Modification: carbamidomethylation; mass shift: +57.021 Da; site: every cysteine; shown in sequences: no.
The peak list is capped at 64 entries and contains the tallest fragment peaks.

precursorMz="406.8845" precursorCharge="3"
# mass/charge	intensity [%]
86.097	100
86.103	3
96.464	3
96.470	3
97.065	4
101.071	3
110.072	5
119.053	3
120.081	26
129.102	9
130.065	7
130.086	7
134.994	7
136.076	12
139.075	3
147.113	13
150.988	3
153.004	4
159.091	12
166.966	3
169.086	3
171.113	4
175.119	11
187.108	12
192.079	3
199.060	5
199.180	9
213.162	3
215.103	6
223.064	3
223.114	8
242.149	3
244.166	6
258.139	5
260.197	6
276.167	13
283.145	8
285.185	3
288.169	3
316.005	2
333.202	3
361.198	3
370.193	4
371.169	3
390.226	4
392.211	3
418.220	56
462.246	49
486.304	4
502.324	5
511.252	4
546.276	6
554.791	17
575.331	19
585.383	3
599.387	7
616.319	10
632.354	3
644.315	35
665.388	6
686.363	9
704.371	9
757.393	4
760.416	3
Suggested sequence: RGFGPEIWTR - very strong, 99%
Modified residues: none
Intensity explained: 62%
Backbone bonds with an ion: 7 of 9
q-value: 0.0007
From protein: Fibronectin type-III domain-containing protein (WBGene00107389, A0A8R1UDF7)
Measured neutral mass: 1217.632 Da
Order not fixed by the main ion series: R1-F3
Fragment assignments:
L/I immonium: 86.097
F immonium: 120.081
W immonium: 159.091
y1: 175.119
y3-NH3++: 223.114
b5++: 258.139
y2: 276.167
y4++: 288.169
a3: 333.202
b3: 361.198
a4: 390.226
y6-H2O++: 392.211
b4: 418.220
y3: 462.246
y4: 575.331
a6: 616.319
b6: 644.315
y5-H2O: 686.363
y5: 704.371
b7: 757.393

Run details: Species listed for the study: Caenorhabditis briggsae and Pristionchus pacificus. The sample: material: whole animals (gravid adults); genotype: wild type; treatment: IgG control (rabbit IgG); time: adult; extract: immunoprecipitation. For digestion, trypsin was used. Acquired on Q Exactive Plus with HCD.